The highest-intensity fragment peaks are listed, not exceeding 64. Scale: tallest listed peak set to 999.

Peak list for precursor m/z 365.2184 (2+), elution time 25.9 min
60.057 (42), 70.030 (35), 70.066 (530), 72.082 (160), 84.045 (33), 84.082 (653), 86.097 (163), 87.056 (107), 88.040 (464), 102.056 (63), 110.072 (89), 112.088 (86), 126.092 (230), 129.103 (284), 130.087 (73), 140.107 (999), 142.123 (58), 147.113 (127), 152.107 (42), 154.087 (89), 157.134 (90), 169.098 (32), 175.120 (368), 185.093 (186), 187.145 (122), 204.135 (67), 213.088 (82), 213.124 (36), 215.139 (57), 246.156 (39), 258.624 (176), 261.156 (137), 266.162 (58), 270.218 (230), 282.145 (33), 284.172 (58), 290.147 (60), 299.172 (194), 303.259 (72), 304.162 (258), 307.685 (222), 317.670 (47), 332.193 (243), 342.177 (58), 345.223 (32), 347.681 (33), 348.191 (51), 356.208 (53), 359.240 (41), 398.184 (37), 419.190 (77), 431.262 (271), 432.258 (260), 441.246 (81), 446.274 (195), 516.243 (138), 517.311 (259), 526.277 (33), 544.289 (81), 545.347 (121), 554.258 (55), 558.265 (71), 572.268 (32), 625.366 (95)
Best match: NK[Propionyl]VAGGK - 90%
Molecular formula: C31H56N10O10
Calculated mass: 728.4181 Da
Error: +5.7 ppm
Matched intensity: 26%
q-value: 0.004
Taxon: Homo sapiens
Order taken from the database: N1-K2
Explained peaks:
72.082	V immonium
84.082	K-NH3 immonium
87.056	a1
129.103	y1-H2O
130.087	y1-NH3
147.113	y1
204.135	y2
261.156	y3
282.145	b2-NH3
299.172	b2
332.193	y4
356.208	precursor-H2O++
431.262	y5

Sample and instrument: Biological source: Homo sapiens. Recorded for this sample: strain: U2OS; material: cells (histone gel bands from total extract). The proteins had been digested by trypsin. The fragmentation method was HCD, and the measurements were made on Q Exactive HF.